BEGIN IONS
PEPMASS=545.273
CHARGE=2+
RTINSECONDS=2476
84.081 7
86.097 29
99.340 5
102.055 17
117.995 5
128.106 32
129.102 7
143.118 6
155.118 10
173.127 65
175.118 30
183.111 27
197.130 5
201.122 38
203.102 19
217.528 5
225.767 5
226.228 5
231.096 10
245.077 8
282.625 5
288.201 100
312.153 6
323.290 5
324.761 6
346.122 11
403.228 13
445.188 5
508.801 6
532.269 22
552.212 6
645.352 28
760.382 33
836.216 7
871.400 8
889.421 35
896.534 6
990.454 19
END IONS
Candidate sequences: {"VTEDIEDLR": 0.99}
Molecular formula: C45H76N12O19 | Calculated mass: 1088.5350 Da | Explained intensity: 75% | Backbone bonds with an ion: 7 of 8 | Protein: Leucine--tRNA ligase (leuS, A0A0K2GJ43) | Organism: Nitrospira moscoviensis | Order not fixed by the main ion series: V1-T2
Peaks accounted for:
  86.097 L/I immonium
  102.055 E immonium
  173.127 a2
  175.118 y1
  183.111 b2-H2O
  201.122 b2
  203.102 internal TE-CO
  231.096 internal TE
  245.077 internal ED
  288.201 y2
  312.153 b3-H2O
  346.122 internal TED
  403.228 y3
  445.188 b4
  532.269 y4
  645.352 y5
  760.382 y6
  889.421 y7

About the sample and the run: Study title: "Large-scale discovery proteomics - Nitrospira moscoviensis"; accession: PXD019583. Material from Nitrospira moscoviensis was analysed. The sample: run type: fraction series; strain: M-1; genome: NZ_CP011801.1; material: cells; medium: NOB mineral salts medium with nitrite; setting: membrane bioreactor, steady state; extract: soluble protein fraction, high pH reversed-phase fractionated; fraction: high pH fraction 1. The digestion used trypsin. Data acquired on Q Exactive.